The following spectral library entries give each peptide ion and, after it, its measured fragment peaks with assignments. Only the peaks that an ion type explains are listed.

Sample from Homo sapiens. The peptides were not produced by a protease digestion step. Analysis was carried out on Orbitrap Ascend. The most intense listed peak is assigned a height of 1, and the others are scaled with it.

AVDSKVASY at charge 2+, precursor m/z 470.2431
mass=769.374, height=1.00 [y7]
mass=143.118, height=0.57 [a2]
mass=136.076, height=0.19 [imm(Y)]
mass=501.265, height=0.17 [b5]
mass=654.345, height=0.14 [y6]
mass=430.231, height=0.14 [int VDSK]
mass=182.082, height=0.13 [y1]
mass=171.113, height=0.13 [b2]
mass=331.161, height=0.09 [int DSK]
mass=751.366, height=0.08 [y7-H2O]
mass=269.114, height=0.08 [y2]
mass=671.374, height=0.06 [b7]
mass=313.152, height=0.06 [int DSK-H2O]
mass=758.401, height=0.05 [b8]
mass=567.319, height=0.04 [y5]
mass=600.331, height=0.04 [b6]
mass=483.258, height=0.04 [b5-H2O]
mass=740.390, height=0.04 [b8-H2O]
mass=371.192, height=0.03 [b8-NH3²⁺]
ID confidence: 99%

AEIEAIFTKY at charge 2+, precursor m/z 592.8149
mass=136.076, height=1.00 [imm(Y)]
mass=984.540, height=0.89 [y8]
mass=742.413, height=0.84 [y6]
mass=871.458, height=0.82 [y7]
mass=173.092, height=0.69 [a2]
mass=201.087, height=0.58 [b2]
mass=558.292, height=0.34 [y4]
mass=120.081, height=0.30 [imm(F)]
mass=411.224, height=0.29 [y3]
mass=182.081, height=0.28 [y1]
mass=967.513, height=0.28 [y8-NH3]
mass=514.250, height=0.28 [b5]
mass=314.171, height=0.25 [b3]
mass=310.176, height=0.18 [y2]
mass=854.436, height=0.17 [y7-NH3]
mass=443.214, height=0.14 [b4]
ID confidence: 99%

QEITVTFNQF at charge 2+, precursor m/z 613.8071
mass=120.081, height=1.00 [imm(F)]
mass=933.459, height=0.72 [b8]
mass=654.349, height=0.24 [b6-H2O]
mass=258.109, height=0.21 [b2]
mass=166.086, height=0.20 [y1]
mass=276.134, height=0.20 [y2-H2O]
mass=553.300, height=0.19 [b5-H2O]
mass=277.119, height=0.17 [y2-NH3]
mass=672.360, height=0.14 [b6]
mass=1044.509, height=0.14 [b9-NH3]
mass=455.215, height=0.09 [b4-NH3]
mass=454.231, height=0.09 [b4-H2O]
mass=371.192, height=0.09 [b3]
mass=571.308, height=0.08 [b5]
mass=391.161, height=0.08 [y3-NH3]
mass=655.336, height=0.08 [b6-NH3]
mass=472.242, height=0.08 [b4]
mass=801.419, height=0.08 [b7-H2O]
mass=241.083, height=0.07 [b2-NH3]
mass=408.187, height=0.07 [y3]
mass=240.098, height=0.07 [b2-H2O]
mass=294.145, height=0.06 [y2]
mass=390.178, height=0.06 [y3-H2O]
mass=230.114, height=0.05 [a2]
mass=354.165, height=0.04 [b3-NH3]
ID confidence: 99%